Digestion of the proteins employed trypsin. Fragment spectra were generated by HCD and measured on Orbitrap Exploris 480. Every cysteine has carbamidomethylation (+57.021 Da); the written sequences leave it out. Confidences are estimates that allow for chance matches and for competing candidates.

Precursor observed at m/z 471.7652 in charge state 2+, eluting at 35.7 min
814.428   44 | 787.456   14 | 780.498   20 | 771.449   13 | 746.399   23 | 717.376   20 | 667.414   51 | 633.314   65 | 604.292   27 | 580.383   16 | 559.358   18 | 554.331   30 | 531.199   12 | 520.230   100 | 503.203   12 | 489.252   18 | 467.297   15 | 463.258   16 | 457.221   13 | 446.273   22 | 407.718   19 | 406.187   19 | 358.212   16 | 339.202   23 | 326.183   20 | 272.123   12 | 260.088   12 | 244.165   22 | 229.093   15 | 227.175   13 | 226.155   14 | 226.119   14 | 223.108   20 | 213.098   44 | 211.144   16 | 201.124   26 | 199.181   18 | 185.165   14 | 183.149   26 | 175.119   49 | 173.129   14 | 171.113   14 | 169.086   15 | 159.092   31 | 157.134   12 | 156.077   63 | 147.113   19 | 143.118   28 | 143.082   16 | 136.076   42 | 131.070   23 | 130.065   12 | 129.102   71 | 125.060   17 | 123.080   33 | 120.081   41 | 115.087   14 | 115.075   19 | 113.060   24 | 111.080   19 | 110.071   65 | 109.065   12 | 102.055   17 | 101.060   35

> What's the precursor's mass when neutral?
The expression (m/z − 1.00728) × 2 evaluates to 941.516 Da.

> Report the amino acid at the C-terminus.
H = histidine.

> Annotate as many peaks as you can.
y1 +H 156.077; y2 +G 213.098; y3 +I 326.183; y4 +M 457.221; y5 +F 604.292; y6 +L 717.376; y7 +P 814.428; y7 2+ 407.718; b2 +KP 226.155; b7 787.456; PLF internal 358.212; PLFM internal 489.252; imm(H) 110.071; imm(F) 120.081

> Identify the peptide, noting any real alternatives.
KPLFMIGH 99%

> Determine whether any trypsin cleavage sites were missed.
None were missed.

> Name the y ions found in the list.
y1, y2, y3, y4, y5, y6 and y7.

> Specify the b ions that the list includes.
b2 and b7.